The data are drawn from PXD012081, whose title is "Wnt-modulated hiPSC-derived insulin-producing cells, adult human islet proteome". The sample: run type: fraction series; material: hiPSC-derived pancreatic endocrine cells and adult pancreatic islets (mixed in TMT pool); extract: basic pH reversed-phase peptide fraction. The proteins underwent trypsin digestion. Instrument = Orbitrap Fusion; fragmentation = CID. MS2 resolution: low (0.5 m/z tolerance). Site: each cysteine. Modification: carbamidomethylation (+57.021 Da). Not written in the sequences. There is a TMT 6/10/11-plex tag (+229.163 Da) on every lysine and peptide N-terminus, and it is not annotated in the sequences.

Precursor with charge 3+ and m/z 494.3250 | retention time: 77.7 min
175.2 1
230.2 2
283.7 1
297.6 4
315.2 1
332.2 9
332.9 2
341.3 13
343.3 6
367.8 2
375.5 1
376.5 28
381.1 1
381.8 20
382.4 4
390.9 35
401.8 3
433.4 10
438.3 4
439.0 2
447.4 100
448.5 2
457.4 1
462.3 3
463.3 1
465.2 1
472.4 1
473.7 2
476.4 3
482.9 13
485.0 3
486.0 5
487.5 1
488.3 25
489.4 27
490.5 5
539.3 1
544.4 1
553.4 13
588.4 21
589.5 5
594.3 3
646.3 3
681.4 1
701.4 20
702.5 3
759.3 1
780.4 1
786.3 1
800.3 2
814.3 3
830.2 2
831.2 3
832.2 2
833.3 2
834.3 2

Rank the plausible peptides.
NLHSVLVIK (99%)

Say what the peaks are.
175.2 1 unknown
230.2 2 unknown
283.7 1 unknown
297.6 4 b3(2+)
315.2 1 unknown
332.2 9 b4-H2O(2+)
332.9 2 unknown
341.3 13 b4(2+)
343.3 6 unknown
367.8 2 unknown
375.5 1 unknown
376.5 28 y1
381.1 1 unknown
381.8 20 b5-H2O(2+)
382.4 4 unknown
390.9 35 b5(2+)
401.8 3 unknown
433.4 10 unknown
438.3 4 b6-H2O(2+)
439.0 2 unknown
447.4 100 b6(2+)
448.5 2 unknown
457.4 1 unknown
462.3 3 unknown
463.3 1 unknown
465.2 1 unknown
472.4 1 unknown
473.7 2 unknown
476.4 3 unknown
482.9 13 unknown
485.0 3 unknown
486.0 5 unknown
487.5 1 unknown
488.3 25 unknown
489.4 27 y2
490.5 5 y2+i
539.3 1 unknown
544.4 1 unknown
553.4 13 b8(2+)
588.4 21 y3
589.5 5 y3+i
594.3 3 b3
646.3 3 unknown
681.4 1 unknown
701.4 20 y4
702.5 3 y4+i
759.3 1 unknown
780.4 1 unknown
786.3 1 unknown
800.3 2 unknown
814.3 3 unknown
830.2 2 unknown
831.2 3 unknown
832.2 2 unknown
833.3 2 unknown
834.3 2 unknown

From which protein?
Ran-binding protein 6 (RANBP6, O60518), residues 496 to 504.